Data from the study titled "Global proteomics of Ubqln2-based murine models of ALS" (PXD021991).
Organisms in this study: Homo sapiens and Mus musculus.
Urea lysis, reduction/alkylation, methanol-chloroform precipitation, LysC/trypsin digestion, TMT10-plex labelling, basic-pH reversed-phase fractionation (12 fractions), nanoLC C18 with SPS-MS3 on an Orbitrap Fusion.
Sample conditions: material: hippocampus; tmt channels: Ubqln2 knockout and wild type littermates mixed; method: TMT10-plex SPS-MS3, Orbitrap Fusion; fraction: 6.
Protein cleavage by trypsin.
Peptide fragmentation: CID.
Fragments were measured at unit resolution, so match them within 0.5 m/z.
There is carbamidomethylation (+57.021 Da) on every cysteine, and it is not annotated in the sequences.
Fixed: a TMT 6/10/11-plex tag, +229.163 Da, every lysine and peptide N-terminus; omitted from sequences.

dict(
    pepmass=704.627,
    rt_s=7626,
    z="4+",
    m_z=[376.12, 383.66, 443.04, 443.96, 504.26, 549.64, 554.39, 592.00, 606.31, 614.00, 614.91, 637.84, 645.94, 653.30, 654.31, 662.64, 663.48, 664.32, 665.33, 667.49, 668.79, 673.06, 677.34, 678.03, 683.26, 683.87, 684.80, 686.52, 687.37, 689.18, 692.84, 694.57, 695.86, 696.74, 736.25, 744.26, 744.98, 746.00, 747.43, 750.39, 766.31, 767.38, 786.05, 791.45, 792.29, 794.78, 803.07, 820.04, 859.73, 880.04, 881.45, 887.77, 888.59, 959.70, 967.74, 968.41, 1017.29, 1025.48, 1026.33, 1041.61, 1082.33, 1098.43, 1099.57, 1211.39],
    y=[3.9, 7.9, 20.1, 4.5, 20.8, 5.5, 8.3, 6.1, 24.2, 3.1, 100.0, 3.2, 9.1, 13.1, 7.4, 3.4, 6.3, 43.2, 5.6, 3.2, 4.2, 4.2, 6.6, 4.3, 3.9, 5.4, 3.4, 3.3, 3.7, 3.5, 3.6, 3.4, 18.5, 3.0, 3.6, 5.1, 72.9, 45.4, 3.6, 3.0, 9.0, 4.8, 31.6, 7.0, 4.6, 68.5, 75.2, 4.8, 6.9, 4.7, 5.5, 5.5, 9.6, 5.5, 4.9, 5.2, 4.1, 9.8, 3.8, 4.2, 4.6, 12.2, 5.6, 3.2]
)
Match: PGAVVIDCGINYVPDDTKPNGR
Estimated confidence: 99%
Other candidates: nothing close
Modifications: only the fixed ones | Calculated monoisotopic mass: 2814.4740 Da | Matched intensity: 61% | Bond coverage: 10 of 21 | Protein match: C-1-tetrahydrofolate synthase, cytoplasmic (Mthfd1, Q922D8) | Position in protein: 229-250 | Taxon: Mus musculus | Measured neutral mass: 2814.479 Da | Order not shown by the fragments: P1-V4, N11-Y12, P14-K18, P19-R22
Assigned peaks: 443.04 y4, 443.96 y4 13C, 554.39 b4, 606.31 b10 2+, 614.91 y9 2+, 645.94 y15 3+, 653.30 b5, 664.32 y10 2+, 744.98 b12 2+, 766.31 b6, 767.38 b6 13C, 794.78 b13 2+, 803.07 y12 2+, 881.45 b7, 1025.48 y16 2+, 1041.61 b8, 1098.43 b9, 1099.57 b9 13C